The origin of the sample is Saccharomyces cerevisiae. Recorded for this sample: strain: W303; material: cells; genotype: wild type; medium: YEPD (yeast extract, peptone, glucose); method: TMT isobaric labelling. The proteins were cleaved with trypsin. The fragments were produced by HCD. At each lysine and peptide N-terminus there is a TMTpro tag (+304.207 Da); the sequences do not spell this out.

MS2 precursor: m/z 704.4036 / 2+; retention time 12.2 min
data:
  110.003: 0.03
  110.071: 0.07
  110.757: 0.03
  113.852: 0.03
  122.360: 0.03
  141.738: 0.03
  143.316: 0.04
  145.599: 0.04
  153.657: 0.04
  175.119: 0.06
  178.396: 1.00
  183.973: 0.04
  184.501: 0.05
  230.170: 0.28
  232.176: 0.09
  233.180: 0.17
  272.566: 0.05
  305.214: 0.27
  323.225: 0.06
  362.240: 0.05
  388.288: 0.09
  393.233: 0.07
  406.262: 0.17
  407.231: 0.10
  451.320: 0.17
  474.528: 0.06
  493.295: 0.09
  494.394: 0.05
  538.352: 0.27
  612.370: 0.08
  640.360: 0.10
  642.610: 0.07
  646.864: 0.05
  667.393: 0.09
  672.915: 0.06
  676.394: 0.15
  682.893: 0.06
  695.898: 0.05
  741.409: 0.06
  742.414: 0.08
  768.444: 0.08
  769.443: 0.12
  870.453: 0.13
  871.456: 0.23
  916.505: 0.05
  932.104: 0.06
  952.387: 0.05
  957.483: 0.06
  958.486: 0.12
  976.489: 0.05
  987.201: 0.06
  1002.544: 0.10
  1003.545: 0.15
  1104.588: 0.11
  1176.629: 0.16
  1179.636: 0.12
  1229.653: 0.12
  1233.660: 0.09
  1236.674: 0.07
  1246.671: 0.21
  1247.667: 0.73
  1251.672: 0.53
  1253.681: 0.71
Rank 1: TSFTESK
Confidence: 0.99
Formula: C50[13C]14H104N10[15N]4O20 | Monoisotopic mass: 1406.7902 Da | Precursor mass error: +1.7 ppm | Explained intensity: 20% | Precursor neutral mass: 1406.793 Da | Stretches of unproven order: none
Peak labels: 305.214: intact tag, 406.262: b1, 451.320: y1, 493.295: b2, 538.352: y2, 612.370: a3, 640.360: b3, 667.393: y3, 741.409: b4, 768.444: y4, 870.453: b5, 957.483: b6, 1002.544: y6